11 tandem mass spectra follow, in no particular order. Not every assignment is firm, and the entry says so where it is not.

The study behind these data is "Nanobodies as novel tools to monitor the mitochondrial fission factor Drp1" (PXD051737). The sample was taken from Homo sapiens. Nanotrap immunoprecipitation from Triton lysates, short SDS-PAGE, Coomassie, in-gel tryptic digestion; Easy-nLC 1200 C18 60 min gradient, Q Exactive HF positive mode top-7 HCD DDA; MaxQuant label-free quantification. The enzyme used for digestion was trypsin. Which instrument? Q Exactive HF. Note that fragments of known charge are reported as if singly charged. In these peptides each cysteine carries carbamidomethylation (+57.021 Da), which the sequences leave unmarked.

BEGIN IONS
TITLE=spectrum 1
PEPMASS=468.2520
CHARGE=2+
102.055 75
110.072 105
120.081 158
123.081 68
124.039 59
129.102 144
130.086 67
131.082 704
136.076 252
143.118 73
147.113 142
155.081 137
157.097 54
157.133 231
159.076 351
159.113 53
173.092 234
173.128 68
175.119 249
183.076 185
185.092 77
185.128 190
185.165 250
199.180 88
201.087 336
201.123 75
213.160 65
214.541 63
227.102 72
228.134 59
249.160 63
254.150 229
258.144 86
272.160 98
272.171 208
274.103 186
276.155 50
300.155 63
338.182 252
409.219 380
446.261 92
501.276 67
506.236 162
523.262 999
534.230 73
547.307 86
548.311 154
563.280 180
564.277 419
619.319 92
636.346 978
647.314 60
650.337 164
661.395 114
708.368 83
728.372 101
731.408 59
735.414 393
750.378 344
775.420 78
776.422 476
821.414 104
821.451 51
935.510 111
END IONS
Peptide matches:
1) EAVLNAYR	0.99
Peak annotations:
175.119 y1
338.182 y2
409.219 y3
523.262 y4
636.346 y5
735.414 y6
201.087 b2
300.155 b3
506.236 y4-NH3
619.319 y5-NH3
183.076 b2-H2O
102.055 a1
173.092 a2
272.160 a3
185.165 internal VL-CO
213.160 internal VL
228.134 internal LN
136.076 Y immonium

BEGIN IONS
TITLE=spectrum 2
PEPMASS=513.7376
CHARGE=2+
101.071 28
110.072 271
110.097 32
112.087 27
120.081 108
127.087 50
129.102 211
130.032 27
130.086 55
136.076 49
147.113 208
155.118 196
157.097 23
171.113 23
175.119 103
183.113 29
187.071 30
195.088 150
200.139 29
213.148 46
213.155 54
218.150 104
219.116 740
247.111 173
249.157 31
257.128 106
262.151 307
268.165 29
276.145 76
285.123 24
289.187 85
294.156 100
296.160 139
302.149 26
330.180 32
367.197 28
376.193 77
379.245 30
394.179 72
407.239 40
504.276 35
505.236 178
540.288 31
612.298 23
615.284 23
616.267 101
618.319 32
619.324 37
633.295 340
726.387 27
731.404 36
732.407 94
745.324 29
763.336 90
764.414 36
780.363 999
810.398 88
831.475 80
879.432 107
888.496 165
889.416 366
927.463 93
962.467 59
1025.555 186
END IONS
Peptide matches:
1) M[Oxidation]VFQENSR	0.99
Peak annotations:
175.119 y1
262.151 y2
376.193 y3
505.236 y4
633.295 y5
780.363 y6
879.432 y7
247.111 b2
394.179 b3
615.284 y5-H2O
616.267 y5-NH3
763.336 y6-NH3
183.113 b2-CH4SO
330.180 b3-CH4SO
219.116 a2
101.071 Q immonium
112.087 R-NH3 immonium
120.081 F immonium

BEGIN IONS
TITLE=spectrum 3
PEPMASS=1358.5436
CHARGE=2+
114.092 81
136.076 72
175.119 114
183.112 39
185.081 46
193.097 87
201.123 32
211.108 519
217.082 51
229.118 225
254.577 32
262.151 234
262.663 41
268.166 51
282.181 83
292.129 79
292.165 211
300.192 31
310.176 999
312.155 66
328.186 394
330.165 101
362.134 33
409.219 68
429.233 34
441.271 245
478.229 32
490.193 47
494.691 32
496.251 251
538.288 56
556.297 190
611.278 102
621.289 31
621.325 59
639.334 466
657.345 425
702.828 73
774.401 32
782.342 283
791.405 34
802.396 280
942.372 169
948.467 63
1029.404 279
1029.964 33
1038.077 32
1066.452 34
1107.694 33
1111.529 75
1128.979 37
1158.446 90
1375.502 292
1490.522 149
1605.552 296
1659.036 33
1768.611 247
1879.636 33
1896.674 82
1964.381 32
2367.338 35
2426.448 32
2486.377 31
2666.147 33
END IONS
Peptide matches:
1) M[Oxidation]HTDLDTDMDMDTETTALCPSGSR	0.40
2) SCRSSSSSSSSDSSSSSSDSEDEEKK	0.05
3) MHTDLDTDMDM[Oxidation]DTETTALCPSGSR	0.05
4) none of these	0.50
Peak annotations, taking the likeliest candidate:
175.119 y1
262.151 y2
948.467 y9
1768.611 b15

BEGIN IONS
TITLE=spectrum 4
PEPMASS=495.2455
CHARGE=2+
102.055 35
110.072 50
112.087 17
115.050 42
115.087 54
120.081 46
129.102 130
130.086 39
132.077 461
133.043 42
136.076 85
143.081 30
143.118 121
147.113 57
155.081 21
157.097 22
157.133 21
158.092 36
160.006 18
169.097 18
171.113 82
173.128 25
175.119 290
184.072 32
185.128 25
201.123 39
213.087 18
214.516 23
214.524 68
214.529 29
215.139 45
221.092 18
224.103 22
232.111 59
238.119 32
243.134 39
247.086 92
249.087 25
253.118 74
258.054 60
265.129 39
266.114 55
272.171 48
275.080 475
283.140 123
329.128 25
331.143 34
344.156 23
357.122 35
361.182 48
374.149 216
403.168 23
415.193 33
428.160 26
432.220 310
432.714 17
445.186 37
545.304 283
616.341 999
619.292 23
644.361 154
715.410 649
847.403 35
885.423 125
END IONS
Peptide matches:
1) NCVAIAADR	0.99
Peak annotations:
175.119 y1
361.182 y3
432.220 y4
545.304 y5
616.341 y6
715.410 y7
275.080 b2
374.149 b3
445.186 b4
158.092 y1-NH3
344.156 y3-NH3
415.193 y4-NH3
258.054 b2-NH3
357.122 b3-NH3
428.160 b4-NH3
247.086 a2
115.087 internal AA-CO
143.081 internal AA
143.118 internal VA-CO
157.133 internal AI-CO
171.113 internal VA
185.128 internal AI
331.143 internal CVA
112.087 R-NH3 immonium
133.043 C(cam) immonium

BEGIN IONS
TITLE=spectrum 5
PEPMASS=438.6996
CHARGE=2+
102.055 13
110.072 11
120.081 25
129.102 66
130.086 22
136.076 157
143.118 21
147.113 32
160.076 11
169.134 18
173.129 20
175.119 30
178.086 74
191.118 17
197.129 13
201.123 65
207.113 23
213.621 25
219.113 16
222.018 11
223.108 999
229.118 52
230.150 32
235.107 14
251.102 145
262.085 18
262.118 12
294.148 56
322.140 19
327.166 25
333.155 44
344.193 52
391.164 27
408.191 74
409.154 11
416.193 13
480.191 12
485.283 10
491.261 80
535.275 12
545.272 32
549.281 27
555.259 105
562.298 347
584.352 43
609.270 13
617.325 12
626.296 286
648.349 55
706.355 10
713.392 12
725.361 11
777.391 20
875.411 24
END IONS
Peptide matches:
1) YSANFM[Oxidation]K	0.90
Peak annotations:
147.113 y1
294.148 y2
555.259 y4
626.296 y5
251.102 b2
322.140 b3
129.102 y1-H2O
130.086 y1-NH3
230.150 y2-CH4SO
491.261 y4-CH4SO
562.298 y5-CH4SO
609.270 y5-NH3
223.108 a2
262.118 internal NF
333.155 internal ANF
409.154 internal NFM[Oxidation]
480.191 internal ANFM[Oxidation]
120.081 F immonium
136.076 Y immonium

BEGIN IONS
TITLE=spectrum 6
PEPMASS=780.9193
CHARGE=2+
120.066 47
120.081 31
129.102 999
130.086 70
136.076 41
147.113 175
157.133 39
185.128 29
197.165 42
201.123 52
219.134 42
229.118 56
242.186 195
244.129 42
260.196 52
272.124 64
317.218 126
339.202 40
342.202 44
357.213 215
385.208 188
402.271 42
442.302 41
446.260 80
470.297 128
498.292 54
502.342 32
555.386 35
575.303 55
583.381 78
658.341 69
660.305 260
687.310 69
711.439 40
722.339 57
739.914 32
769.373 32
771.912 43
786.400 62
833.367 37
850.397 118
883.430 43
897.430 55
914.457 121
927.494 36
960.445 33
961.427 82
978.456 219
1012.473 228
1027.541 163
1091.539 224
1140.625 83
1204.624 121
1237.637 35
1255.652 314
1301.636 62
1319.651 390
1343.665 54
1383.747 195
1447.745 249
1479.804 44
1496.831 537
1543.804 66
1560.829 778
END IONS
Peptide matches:
1) IKDLLQQM[Oxidation]EEGLK	0.99
Peak annotations:
147.113 y1
260.196 y2
317.218 y3
446.260 y4
575.303 y5
722.339 y6
850.397 y7
978.456 y8
1091.539 y9
1204.624 y10
1319.651 y11
1447.745 y12
242.186 b2
357.213 b3
470.297 b4
583.381 b5
711.439 b6
1301.636 b11
129.102 y1-H2O
130.086 y1-NH3
658.341 y6-CH4SO
786.400 y7-CH4SO
833.367 y7-NH3
914.457 y8-CH4SO
960.445 y8-H2O
961.427 y8-NH3
1027.541 y9-CH4SO
1140.625 y10-CH4SO
1255.652 y11-CH4SO
1383.747 y12-CH4SO
339.202 b3-H2O
1237.637 b11-CH4SO
442.302 a4
555.386 a5
771.912 prec-H2O++
1560.829 prec
342.202 internal DLL

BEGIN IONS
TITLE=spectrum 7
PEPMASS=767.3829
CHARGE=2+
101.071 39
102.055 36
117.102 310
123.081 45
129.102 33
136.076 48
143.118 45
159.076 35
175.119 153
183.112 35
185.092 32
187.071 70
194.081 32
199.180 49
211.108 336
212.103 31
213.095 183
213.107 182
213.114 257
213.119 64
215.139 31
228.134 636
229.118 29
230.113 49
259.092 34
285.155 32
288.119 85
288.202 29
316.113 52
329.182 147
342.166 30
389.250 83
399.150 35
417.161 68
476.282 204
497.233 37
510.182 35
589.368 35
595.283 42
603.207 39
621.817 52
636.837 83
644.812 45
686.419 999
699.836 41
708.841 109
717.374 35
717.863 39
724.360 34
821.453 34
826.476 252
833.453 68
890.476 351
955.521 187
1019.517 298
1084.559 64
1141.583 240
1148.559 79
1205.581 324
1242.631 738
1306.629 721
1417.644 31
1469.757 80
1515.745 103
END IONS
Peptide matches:
1) VQTGEEGM[Oxidation]PLSTIR	0.99
Peak annotations:
175.119 y1
288.202 y2
389.250 y3
476.282 y4
589.368 y5
686.419 y6
833.453 y7
890.476 y8
1019.517 y9
1148.559 y10
1205.581 y11
1306.629 y12
228.134 b2
329.182 b3
826.476 y8-CH4SO
955.521 y9-CH4SO
1084.559 y10-CH4SO
1141.583 y11-CH4SO
1242.631 y12-CH4SO
644.812 y12-H2O++
708.841 y13-H2O++
211.108 b2-NH3
497.233 b5-H2O
159.076 internal TG
187.071 internal GE
212.103 internal QT-H2O
215.139 internal TI
230.113 internal QT
259.092 internal EE
288.119 internal TGE
316.113 internal GEE
417.161 internal TGEE
101.071 Q immonium
102.055 E immonium

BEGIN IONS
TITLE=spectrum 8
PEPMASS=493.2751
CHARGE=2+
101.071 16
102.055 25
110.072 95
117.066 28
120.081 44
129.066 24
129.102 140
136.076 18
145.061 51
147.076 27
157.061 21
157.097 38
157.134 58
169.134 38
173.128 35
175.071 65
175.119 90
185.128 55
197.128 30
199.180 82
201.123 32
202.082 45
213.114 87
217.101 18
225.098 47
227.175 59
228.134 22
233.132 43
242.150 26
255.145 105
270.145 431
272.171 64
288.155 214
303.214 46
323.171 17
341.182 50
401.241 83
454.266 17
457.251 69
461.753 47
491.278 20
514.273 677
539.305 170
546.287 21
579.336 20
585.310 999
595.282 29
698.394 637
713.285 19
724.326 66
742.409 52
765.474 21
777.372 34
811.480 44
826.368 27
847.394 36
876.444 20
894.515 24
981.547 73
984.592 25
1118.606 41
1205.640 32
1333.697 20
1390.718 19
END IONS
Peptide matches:
1) SSILAGGQPR	0.99
Peak annotations:
175.119 y1
272.171 y2
457.251 y4
514.273 y5
585.310 y6
698.394 y7
811.480 y8
175.071 b2
288.155 b3
401.241 b4
255.145 y2-NH3
157.061 b2-H2O
270.145 b3-H2O
454.266 b5-H2O
147.076 a2
129.066 internal AG
157.134 internal LA-CO
173.128 internal SI-CO
185.128 internal LA
199.180 internal IL-CO
201.123 internal SI
227.175 internal IL
242.150 internal LAG
101.071 Q immonium

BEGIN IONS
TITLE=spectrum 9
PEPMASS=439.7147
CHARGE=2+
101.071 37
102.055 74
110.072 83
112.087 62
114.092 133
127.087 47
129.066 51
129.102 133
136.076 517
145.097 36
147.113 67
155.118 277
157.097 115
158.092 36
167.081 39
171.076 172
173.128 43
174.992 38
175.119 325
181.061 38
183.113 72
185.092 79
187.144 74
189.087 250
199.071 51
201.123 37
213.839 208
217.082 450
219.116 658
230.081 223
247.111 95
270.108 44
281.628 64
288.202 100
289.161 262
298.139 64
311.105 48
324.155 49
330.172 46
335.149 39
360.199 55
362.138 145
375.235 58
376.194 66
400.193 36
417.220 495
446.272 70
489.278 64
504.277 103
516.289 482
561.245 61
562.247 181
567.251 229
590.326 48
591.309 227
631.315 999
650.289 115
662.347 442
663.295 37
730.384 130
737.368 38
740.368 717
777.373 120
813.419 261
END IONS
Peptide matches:
1) TDASESIR	0.99
Peak annotations:
175.119 y1
288.202 y2
375.235 y3
504.277 y4
591.309 y5
662.347 y6
777.373 y7
217.082 b2
158.092 y1-NH3
199.071 b2-H2O
270.108 b3-H2O
189.087 a2
102.055 E immonium
112.087 R-NH3 immonium

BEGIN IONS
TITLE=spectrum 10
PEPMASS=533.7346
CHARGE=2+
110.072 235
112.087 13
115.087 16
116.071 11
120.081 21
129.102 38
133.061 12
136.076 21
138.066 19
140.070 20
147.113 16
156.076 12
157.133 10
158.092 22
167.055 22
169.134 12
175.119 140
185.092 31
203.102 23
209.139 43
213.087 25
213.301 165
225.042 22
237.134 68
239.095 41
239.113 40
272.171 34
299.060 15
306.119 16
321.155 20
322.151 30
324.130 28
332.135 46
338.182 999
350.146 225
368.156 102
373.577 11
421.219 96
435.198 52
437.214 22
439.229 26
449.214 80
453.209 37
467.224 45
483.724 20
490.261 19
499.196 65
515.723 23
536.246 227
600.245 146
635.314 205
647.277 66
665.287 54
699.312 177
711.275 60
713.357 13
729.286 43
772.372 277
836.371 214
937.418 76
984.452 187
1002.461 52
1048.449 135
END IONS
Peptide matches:
1) ETHVM[Oxidation]DYR	0.99
Peak annotations:
175.119 y1
338.182 y2
453.209 y3
600.245 y4
699.312 y5
836.371 y6
937.418 y7
368.156 b3
467.224 b4
729.286 b6
158.092 y1-NH3
321.155 y2-NH3
435.198 y3-H2O
536.246 y4-CH4SO
635.314 y5-CH4SO
772.372 y6-CH4SO
213.087 b2-H2O
350.146 b3-H2O
449.214 b4-H2O
665.287 b6-CH4SO
711.275 b6-H2O
203.102 a2
439.229 a4
209.139 internal HV-CO
237.134 internal HV
239.113 internal TH
499.196 internal HVM[Oxidation]D
110.072 H immonium
112.087 R-NH3 immonium
136.076 Y immonium

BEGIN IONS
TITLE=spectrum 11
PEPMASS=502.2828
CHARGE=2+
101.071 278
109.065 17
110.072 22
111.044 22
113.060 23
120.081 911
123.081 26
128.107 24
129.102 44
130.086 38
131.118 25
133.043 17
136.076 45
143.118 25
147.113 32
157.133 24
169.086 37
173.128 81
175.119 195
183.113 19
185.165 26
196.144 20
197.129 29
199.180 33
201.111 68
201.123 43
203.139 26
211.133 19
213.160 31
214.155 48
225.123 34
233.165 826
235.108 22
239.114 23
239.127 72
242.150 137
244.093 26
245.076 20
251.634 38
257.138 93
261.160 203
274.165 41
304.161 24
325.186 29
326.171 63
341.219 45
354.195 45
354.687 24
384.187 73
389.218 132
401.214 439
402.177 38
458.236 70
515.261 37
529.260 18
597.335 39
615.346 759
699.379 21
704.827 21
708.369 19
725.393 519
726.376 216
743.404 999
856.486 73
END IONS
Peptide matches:
1) FLQLTPER	0.99
Peak annotations:
175.119 y1
304.161 y2
401.214 y3
251.634 y4++
615.346 y5
743.404 y6
856.486 y7
261.160 b2
389.218 b3
384.187 y3-NH3
597.335 y5-H2O
725.393 y6-H2O
726.376 y6-NH3
233.165 a2
214.155 internal LQ-CO
242.150 internal LQ
101.071 Q immonium
120.081 F immonium